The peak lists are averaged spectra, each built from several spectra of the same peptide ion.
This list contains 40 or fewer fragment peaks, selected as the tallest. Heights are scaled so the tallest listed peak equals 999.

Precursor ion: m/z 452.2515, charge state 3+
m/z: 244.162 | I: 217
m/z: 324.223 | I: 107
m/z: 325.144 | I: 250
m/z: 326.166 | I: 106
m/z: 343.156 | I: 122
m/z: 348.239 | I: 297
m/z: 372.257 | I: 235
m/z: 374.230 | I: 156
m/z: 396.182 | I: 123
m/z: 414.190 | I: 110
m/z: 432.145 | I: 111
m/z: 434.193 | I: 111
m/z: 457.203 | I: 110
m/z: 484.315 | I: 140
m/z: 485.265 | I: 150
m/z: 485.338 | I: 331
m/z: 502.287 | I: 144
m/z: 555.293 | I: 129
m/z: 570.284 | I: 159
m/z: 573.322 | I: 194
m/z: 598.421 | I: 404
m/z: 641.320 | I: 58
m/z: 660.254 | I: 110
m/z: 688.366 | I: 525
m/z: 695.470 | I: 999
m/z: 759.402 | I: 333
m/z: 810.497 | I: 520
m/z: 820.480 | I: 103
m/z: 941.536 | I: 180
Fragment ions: [(244.162, "y2 +PK"), (372.257, "y3 +K"), (485.338, "y4 +L"), (598.421, "y5 +L"), (695.470, "y6 +P"), (348.239, "y6++"), (810.497, "y7 +D"), (941.536, "y8 +M"), (343.156, "b3 +EVN"), (414.190, "b4 +A"), (660.254, "b6 +MD"), (555.293, "y10-NH3++"), (325.144, "b3-H2O"), (396.182, "b4-H2O"), (324.223, "internal PLL"), (326.166, "internal DPL"), (432.145, "internal NAMD"), (457.203, "internal MDPL")]
Call: EVNAMDPLLKPK (99%)
Modified residues: none
Formula: C60H103N15O18S
Stretches of unproven order: E1-N3, P11-K12

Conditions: The sample is from Zea mays. Fragmentation by CID.